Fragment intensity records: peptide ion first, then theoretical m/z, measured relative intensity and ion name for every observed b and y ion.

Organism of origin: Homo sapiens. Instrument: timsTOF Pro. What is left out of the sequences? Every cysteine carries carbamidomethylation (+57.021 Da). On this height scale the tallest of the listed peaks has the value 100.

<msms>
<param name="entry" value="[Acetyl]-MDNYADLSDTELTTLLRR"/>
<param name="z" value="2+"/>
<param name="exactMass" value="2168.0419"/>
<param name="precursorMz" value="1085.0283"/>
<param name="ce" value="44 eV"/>
<mz>403.128 566.192 865.340 952.372 1102.658</mz>
<intensity>33 49 81 16 100</intensity>
<annotation>"b3" "b4" "b7" "b8" "y9"</annotation>
</msms>

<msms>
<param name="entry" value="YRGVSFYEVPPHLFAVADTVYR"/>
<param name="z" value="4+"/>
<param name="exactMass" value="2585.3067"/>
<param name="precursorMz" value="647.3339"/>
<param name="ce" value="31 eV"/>
<mz>338.182 437.251 538.298 563.294 646.343 653.325 694.870 710.362 724.362 743.396 823.431 882.449 894.468 938.983 1002.468 1041.536 1101.536 1154.620 1206.605 1291.679 1388.732</mz>
<intensity>68 62 22 42 49 71 29 37 71 100 38 34 21 28 45 9 53 21 11 35 9</intensity>
<annotation>"y2" "y3" "y4" "b5" "y11²⁺" "y5" "y12²⁺" "b6" "y6" "y13²⁺" "y7" "b15²⁺" "y8" "y16²⁺" "b8" "y9" "b9" "y10" "b21²⁺" "y11" "y12"</annotation>
</msms>

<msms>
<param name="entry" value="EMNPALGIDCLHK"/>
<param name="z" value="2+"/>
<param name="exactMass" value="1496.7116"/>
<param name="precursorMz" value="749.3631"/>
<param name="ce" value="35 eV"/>
<mz>261.090 284.172 375.133 397.256 472.186 543.223 557.286 656.307 672.313 713.329 785.397 826.413 842.419 955.503 1026.540 1123.593 1214.554 1237.636 1351.613</mz>
<intensity>32 5 43 43 38 26 27 30 45 27 28 29 100 93 5 63 29 24 26</intensity>
<annotation>"b2" "y2" "b3" "y3" "b4" "b5" "y4" "b6" "y5" "b7" "y6" "b8" "y7" "y8" "y9" "y10" "b11" "y11" "b12"</annotation>
</msms>

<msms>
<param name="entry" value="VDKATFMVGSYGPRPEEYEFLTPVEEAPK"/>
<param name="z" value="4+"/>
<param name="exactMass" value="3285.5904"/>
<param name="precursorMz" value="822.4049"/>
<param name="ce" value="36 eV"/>
<mz>385.208 414.235 435.732 515.282 573.288 672.356 769.409 793.391 870.457 892.460 949.481 983.541 1014.480 1079.001 1130.609 1152.536 1209.078 1259.602</mz>
<intensity>64 34 83 29 23 43 96 40 53 37 66 25 100 64 11 12 42 45</intensity>
<annotation>"y7²⁺" "b4" "y8²⁺" "b5" "y5" "y6" "y7" "b7" "y8" "b8" "b9" "y9" "b18²⁺" "b19²⁺" "y10" "b20²⁺" "b21²⁺" "b22²⁺"</annotation>
</msms>

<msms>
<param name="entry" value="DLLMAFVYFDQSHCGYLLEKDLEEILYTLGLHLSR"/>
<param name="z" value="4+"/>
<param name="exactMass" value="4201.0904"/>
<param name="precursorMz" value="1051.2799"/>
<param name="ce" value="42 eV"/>
<mz>342.202 473.243 544.280 625.378 682.399 691.348 772.428 1059.595 1172.679 1216.077 1572.259</mz>
<intensity>63 13 58 13 22 31 100 13 69 21 72</intensity>
<annotation>"b3" "b4" "b5" "y5" "y6" "b6" "y13²⁺" "y9" "y10" "b20²⁺" "b26²⁺"</annotation>
</msms>

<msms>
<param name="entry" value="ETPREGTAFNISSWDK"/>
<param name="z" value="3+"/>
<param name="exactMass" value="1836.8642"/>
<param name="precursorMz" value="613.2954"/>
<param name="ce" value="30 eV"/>
<mz>613.294 613.296 622.283 771.363 849.410 854.918 1354.627</mz>
<intensity>73 33 92 66 100 66 12</intensity>
<annotation>"b5" "y11²⁺" "y5" "b7" "y7" "y15²⁺" "y12"</annotation>
</msms>

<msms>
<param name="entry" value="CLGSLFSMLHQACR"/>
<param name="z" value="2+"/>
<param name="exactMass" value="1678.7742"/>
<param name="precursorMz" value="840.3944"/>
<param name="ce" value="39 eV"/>
<mz>331.143 335.150 406.187 418.175 531.260 534.245 671.304 678.328 765.360 784.388 896.400 915.429 1002.461 1009.485 1146.543 1149.529 1262.613 1274.602 1349.645 1406.667 1505.670</mz>
<intensity>65 62 79 50 61 46 100 11 29 65 26 84 45 26 49 15 29 13 11 12 12</intensity>
<annotation>"b3" "y2" "y3" "b4" "b5" "y4" "y5" "b6" "b7" "y6" "b8" "y7" "y8" "b9" "b10" "y9" "y10" "b11" "y11" "y12" "b13"</annotation>
</msms>

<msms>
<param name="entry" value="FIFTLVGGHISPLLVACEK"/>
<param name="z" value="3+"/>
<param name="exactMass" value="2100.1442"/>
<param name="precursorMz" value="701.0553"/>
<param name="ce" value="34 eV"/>
<mz>261.160 276.155 303.649 408.228 436.186 465.260 507.223 508.776 509.276 565.318 606.292 622.360 633.847 690.869 719.376 740.403 796.945 797.971 847.469 913.505 921.003 929.512 977.545 1016.544 1129.629 1323.709 1380.730 1382.783 1479.799</mz>
<intensity>48 63 17 65 63 52 83 41 17 46 100 40 33 47 10 22 53 38 45 31 34 38 22 47 57 9 9 21 9</intensity>
<annotation>"b2" "y2" "y5²⁺" "b3" "y3" "y8²⁺" "y4" "y9²⁺" "b4" "y10²⁺" "y5" "b5" "y11²⁺" "y13²⁺" "y6" "y14²⁺" "y15²⁺" "b15²⁺" "y16²⁺" "b17²⁺" "y17²⁺" "y8" "y18²⁺" "y9" "y10" "y12" "y13" "b13" "y14"</annotation>
</msms>

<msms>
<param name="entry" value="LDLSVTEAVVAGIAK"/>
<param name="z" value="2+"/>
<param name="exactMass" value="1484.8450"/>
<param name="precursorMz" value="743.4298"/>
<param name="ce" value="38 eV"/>
<mz>342.202 388.255 429.234 459.293 558.361 629.350 657.429 728.466 857.509 928.499 958.557 1057.625 1144.657 1257.741 1372.768</mz>
<intensity>73 51 58 100 28 42 25 45 39 64 30 69 18 61 22</intensity>
<annotation>"b3" "y4" "b4" "y5" "y6" "b6" "y7" "y8" "y9" "b9" "y10" "y11" "y12" "y13" "y14"</annotation>
</msms>

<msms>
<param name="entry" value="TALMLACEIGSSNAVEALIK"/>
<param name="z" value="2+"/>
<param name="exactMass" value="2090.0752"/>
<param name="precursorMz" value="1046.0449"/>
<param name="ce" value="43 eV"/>
<mz>260.197 286.176 373.281 417.217 444.318 530.301 573.361 601.338 672.429 743.466 761.368 857.509 890.411 944.541 1003.495 1031.573 1088.595 1147.549 1201.679 1234.581 1330.721 1419.661 1490.752 1518.729 1561.789 1674.873</mz>
<intensity>80 78 66 81 90 51 87 59 22 13 66 14 36 11 49 12 100 27 60 55 23 57 60 22 13 48</intensity>
<annotation>"y2" "b3" "y3" "b4" "y4" "b5" "y5" "b6" "y6" "y7" "b7" "y8" "b8" "y9" "b9" "y10" "y11" "b11" "y12" "b12" "y13" "b14" "y14" "b15" "y15" "y16"</annotation>
</msms>

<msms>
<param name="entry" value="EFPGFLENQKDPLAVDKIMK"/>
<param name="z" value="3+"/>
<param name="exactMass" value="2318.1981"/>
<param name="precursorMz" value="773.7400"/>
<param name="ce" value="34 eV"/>
<mz>277.118 278.153 374.171 507.804 519.332 578.261 634.359 733.428 750.416 804.465 814.937 871.479 917.549 973.524 1014.602 1022.051 1087.054 1129.629 1305.611 1499.825</mz>
<intensity>100 38 30 72 62 12 46 14 47 77 80 27 65 46 31 86 57 49 27 36</intensity>
<annotation>"b2" "y2" "b3" "y9²⁺" "y4" "b5" "y5" "y6" "y13²⁺" "y7" "y14²⁺" "y15²⁺" "y8" "y17²⁺" "y9" "y18²⁺" "b19²⁺" "y10" "b11" "y13"</annotation>
</msms>

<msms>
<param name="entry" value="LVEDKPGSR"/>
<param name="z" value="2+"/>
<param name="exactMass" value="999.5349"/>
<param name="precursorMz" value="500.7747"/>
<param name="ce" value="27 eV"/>
<mz>319.172 342.202 416.225 457.229 544.320 585.324 659.347 788.390 826.430 887.458</mz>
<intensity>24 18 100 54 54 43 60 86 26 23</intensity>
<annotation>"y3" "b3" "y4" "b4" "y5" "b5" "y6" "y7" "b8" "y8"</annotation>
</msms>

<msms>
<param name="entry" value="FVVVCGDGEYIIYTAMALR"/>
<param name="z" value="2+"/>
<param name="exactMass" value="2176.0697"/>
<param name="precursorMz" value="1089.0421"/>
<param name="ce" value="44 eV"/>
<mz>288.203 445.281 490.281 561.318 605.312 662.333 662.365 825.429 963.424 1051.597 1214.660 1239.571 1343.703 1400.724 1515.719 1572.773</mz>
<intensity>49 24 100 31 49 13 83 59 37 25 47 51 52 24 11 60</intensity>
<annotation>"y2" "b4" "y4" "y5" "b5" "b6" "y6" "y7" "b9" "y9" "y10" "b11" "y11" "y12" "b13" "y14"</annotation>
</msms>